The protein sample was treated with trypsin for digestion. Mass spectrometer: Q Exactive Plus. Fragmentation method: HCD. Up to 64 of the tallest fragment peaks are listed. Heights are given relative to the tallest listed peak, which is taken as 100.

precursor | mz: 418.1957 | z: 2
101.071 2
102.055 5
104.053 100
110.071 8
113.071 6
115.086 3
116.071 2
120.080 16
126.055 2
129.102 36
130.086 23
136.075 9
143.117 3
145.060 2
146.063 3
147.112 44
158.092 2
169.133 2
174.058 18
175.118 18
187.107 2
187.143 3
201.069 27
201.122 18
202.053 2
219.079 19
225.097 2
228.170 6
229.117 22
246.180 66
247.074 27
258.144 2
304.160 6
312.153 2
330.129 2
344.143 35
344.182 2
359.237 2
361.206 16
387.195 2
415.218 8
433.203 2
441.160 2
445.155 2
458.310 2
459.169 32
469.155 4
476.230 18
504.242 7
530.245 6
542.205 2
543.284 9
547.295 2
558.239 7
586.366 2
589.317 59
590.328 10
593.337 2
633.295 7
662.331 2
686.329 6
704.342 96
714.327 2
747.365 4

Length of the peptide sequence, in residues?
7 amino acid residues.

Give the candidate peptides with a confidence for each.
MDLDDVK
Estimated confidence: 0.99

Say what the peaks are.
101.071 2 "?"
102.055 5 "?"
104.053 100 "immonium M"
110.071 8 "?"
113.071 6 "?"
115.086 3 "?"
116.071 2 "?"
120.080 16 "?"
126.055 2 "?"
129.102 36 "y1-18"
130.086 23 "y1-17"
136.075 9 "?"
143.117 3 "?"
145.060 2 "?"
146.063 3 "?"
147.112 44 "y1"
158.092 2 "?"
169.133 2 "?"
174.058 18 "?"
175.118 18 "?"
187.107 2 "?"
187.143 3 "?"
201.069 27 "?"
201.122 18 "int DL-28"
202.053 2 "?"
219.079 19 "a2"
225.097 2 "?"
228.170 6 "y2-18"
229.117 22 "int DL"
246.180 66 "y2"
247.074 27 "b2"
258.144 2 "?"
304.160 6 "?"
312.153 2 "?"
330.129 2 "int DDV"
344.143 35 "int DLD"
344.182 2 "y3-17"
359.237 2 "?"
361.206 16 "y3"
387.195 2 "?"
415.218 8 "?"
433.203 2 "?"
441.160 2 "?"
445.155 2 "?"
458.310 2 "?"
459.169 32 "int DLDD"
469.155 4 "?"
476.230 18 "y4"
504.242 7 "?"
530.245 6 "?"
542.205 2 "?"
543.284 9 "?"
547.295 2 "?"
558.239 7 "?"
586.366 2 "?"
589.317 59 "y5"
590.328 10 "?"
593.337 2 "?"
633.295 7 "?"
662.331 2 "?"
686.329 6 "y6-18"
704.342 96 "y6"
714.327 2 "?"
747.365 4 "?"

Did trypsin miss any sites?
No site was missed.

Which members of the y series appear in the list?
y1, y2, y3, y4, y5 and y6.